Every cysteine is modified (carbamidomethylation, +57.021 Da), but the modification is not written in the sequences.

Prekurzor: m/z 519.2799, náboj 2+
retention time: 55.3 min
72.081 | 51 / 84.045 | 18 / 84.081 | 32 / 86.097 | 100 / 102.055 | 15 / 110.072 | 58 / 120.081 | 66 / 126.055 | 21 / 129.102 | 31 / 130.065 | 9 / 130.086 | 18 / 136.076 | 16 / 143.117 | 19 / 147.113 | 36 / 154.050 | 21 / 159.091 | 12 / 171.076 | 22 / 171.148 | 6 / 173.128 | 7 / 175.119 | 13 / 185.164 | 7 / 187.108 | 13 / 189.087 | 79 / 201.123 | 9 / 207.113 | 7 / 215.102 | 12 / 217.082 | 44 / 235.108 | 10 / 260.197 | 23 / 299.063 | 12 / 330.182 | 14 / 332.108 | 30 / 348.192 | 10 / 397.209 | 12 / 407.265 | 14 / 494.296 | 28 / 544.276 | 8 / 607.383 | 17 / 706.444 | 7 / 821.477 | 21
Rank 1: SEDVISFLK
Conf.: high
Modified residues: none; Formula: C47H76N10O16; Calculated mass: 1036.5441 Da; Mass error: +1.1 ppm; Backbone bonds with an ion: 7 of 8
Fragment matches:
Imm-V: 72.081
Imm-E-H2O: 84.045
Imm-K-NH3: 84.081
Imm-L/I: 86.097
Imm-E: 102.055
Imm-F: 120.081
y1-H2O: 129.102
y1-NH3: 130.086
y1: 147.113
IS-CO internal: 173.128
DV-CO internal: 187.108
a2: 189.087
IS internal: 201.123
SF-CO internal: 207.113
DV internal: 215.102
b2: 217.082
SF internal: 235.108
y2: 260.197
ISF-H2O internal: 330.182
b3: 332.108
ISF internal: 348.192
y3: 407.265
y4: 494.296
y5: 607.383
y6: 706.444
y7: 821.477

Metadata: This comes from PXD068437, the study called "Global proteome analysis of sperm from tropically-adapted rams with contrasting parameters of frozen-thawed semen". Source species: Ovis aries. Sample details: strain: hair sheep. Digested with trypsin. MS instrument: Q Exactive Plus.